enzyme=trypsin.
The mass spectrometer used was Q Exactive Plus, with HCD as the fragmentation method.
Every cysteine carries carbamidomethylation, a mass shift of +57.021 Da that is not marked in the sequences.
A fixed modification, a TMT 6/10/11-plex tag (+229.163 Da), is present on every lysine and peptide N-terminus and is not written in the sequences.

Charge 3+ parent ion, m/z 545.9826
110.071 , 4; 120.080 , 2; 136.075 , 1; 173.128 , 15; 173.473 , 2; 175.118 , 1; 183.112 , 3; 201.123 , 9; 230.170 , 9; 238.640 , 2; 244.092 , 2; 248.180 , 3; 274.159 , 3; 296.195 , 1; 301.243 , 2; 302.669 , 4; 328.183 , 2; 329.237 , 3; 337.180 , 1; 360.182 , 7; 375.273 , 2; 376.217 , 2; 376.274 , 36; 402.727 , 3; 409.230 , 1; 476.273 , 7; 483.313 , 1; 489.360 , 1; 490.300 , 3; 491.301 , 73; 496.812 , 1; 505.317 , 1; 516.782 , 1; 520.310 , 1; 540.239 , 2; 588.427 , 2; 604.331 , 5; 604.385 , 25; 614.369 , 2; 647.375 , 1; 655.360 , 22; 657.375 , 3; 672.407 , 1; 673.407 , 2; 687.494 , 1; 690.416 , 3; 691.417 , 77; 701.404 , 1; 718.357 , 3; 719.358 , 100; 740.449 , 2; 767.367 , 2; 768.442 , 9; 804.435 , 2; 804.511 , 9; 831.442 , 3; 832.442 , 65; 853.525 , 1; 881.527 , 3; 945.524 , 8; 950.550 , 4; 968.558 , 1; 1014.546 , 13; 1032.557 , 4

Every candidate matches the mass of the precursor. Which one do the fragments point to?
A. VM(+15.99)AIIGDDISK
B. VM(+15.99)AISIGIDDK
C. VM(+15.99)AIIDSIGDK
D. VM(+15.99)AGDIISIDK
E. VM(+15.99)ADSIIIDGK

The answer is D.

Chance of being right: 0.99
Peaks accounted for: 376.274 -> y1+ +K, 491.301 -> y2+ +D, 604.385 -> y3+ +I, 691.417 -> y4+ +S, 329.237 -> b1+ +V, 476.273 -> b2+ +M(+15.99), 604.331 -> b4+ +AG, 719.358 -> b5+ +D, 832.442 -> b6+ +I, 945.524 -> b7+ +I, 1032.557 -> b8+ +S, 673.407 -> y4-H2O+, 483.313 -> b3-CH4SO+, 655.360 -> b5-CH4SO+, 768.442 -> b6-CH4SO+, 881.527 -> b7-CH4SO+, 968.558 -> b8-CH4SO+, 1014.546 -> b8-H2O+, 301.243 -> a1+, 173.128 -> int(IS-CO), 183.112 -> int(IS-H2O), 201.123 -> int(IS), 244.092 -> int(AGD), 230.170 -> whole tag